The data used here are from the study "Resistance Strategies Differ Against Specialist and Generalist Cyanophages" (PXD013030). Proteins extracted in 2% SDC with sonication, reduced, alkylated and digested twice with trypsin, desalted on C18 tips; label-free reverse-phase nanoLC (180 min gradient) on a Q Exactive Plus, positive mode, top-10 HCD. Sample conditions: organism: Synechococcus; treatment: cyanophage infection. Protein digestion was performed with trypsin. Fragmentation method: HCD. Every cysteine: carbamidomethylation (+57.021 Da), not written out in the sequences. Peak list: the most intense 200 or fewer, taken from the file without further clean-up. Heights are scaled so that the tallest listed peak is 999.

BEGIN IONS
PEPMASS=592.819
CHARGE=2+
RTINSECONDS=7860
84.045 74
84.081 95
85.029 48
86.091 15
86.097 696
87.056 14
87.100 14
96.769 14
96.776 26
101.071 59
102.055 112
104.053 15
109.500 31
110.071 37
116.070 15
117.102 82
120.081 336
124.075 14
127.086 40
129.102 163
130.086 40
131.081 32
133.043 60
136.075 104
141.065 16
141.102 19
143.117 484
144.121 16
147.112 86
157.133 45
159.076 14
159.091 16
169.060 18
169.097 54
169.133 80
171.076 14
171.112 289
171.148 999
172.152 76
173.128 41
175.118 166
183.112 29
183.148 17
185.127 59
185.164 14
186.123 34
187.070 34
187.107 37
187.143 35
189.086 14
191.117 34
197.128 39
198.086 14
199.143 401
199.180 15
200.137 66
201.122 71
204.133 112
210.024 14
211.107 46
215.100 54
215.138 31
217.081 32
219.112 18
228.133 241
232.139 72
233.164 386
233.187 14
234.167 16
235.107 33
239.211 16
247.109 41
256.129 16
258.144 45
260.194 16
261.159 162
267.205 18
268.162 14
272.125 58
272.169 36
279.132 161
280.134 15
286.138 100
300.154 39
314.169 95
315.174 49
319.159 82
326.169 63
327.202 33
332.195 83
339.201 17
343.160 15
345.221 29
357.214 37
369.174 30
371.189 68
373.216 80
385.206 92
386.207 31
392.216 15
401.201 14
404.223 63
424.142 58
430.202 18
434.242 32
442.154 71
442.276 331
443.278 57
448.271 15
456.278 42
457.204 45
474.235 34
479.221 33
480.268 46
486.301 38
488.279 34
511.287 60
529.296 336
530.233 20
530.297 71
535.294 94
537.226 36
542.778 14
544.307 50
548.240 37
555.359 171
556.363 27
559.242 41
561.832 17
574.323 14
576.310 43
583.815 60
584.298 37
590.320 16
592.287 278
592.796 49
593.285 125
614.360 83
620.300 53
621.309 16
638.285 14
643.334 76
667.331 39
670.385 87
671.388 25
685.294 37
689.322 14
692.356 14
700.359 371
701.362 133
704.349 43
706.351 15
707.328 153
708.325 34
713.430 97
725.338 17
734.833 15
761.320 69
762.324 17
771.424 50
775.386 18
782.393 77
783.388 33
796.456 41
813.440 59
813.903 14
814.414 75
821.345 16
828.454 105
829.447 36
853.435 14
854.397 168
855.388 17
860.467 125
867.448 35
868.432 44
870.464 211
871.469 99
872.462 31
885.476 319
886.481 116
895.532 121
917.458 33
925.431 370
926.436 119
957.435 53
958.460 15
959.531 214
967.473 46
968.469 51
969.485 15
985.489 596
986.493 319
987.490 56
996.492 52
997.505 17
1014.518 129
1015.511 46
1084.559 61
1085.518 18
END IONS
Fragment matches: y(1) at 175.12, y(2) at 232.14, y(3) at 345.22, y(4) at 442.28, y(5) at 555.36, y(6) at 670.39, y(8) at 828.45, y(9) at 885.48, y(10) at 1014.52, b(2) at 171.11, b(3) at 300.15, b(8)-H2O at 725.34, a(2) at 143.12, p-H2O++ at 583.82, p-NH3++ at 584.30, PIG internal at 268.16, DLP internal at 326.17, immonium E-H2O at 84.05, immonium L/I at 86.10, immonium E at 102.06, immonium L/I 13C at 87.10, a(2) 13C at 144.12, y(4) 13C at 443.28, y(5) 13C at 556.36, y(6) 13C at 671.39, y(9) 13C at 886.48
Top hit: GLEGGTDLPIGR
Confidence in the match: 99%
Modified residues: none; Neutral mass: 1183.623 Da